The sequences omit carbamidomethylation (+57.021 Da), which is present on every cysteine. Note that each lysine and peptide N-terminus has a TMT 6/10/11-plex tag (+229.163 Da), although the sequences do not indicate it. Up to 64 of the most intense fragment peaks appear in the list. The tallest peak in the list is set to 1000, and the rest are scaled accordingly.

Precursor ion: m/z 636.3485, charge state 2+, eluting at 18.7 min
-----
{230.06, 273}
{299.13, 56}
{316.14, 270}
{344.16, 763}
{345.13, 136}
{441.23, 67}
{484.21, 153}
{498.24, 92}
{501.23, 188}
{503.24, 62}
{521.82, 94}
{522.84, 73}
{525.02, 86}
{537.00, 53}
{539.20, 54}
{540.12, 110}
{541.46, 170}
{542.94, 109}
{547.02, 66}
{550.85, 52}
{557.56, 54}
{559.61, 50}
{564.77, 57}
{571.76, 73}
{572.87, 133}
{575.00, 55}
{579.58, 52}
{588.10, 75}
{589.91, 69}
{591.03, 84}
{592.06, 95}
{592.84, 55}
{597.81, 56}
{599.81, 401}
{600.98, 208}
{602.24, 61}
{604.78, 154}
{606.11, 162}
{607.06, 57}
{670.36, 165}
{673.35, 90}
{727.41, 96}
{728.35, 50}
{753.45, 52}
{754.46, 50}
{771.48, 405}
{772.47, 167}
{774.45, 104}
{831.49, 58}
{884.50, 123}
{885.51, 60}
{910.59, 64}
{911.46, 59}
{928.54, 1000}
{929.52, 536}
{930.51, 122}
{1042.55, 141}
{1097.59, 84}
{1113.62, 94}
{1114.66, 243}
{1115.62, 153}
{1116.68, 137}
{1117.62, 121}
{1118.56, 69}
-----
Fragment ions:
y9+ 928.54
b1+ 344.16
y9+ iso1 929.52
b6+ 771.48
a1+ 316.14
y4+ 501.23
b6+ iso1 772.47
b5+ 670.36
y4-NH3+ 484.21
y7+ 774.45
b3+ 498.24
y6+ 673.35
b9+ 1097.59
b2+ 441.23
y9-H2O+ 910.59
y5+ 602.24
y8+ 831.49
b6-H2O+ 753.45
Possible sequences:
1. NPGTATPTQR - almost certain
Mods: only the fixed ones; Chemical formula: C50[13C]4H91N16[15N]O18; Share of listed intensity explained: 47%; Bonds covered: 7 of 9; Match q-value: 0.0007

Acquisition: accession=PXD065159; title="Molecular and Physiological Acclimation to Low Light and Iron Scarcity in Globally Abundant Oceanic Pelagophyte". Source species: Pelagomonas calceolata. Experimental condition: strain: CCMP1756; material: cells; medium: Aquil synthetic seawater; mixed conditions: iron replete, deplete and resupply at high and low light, day and night, plus pooled reference; fraction: 3. The digestion used trypsin. Mass spectrometer LTQ Orbitrap Velos, fragmentation CID. Fragments were measured at unit resolution, so match them within 0.5 m/z.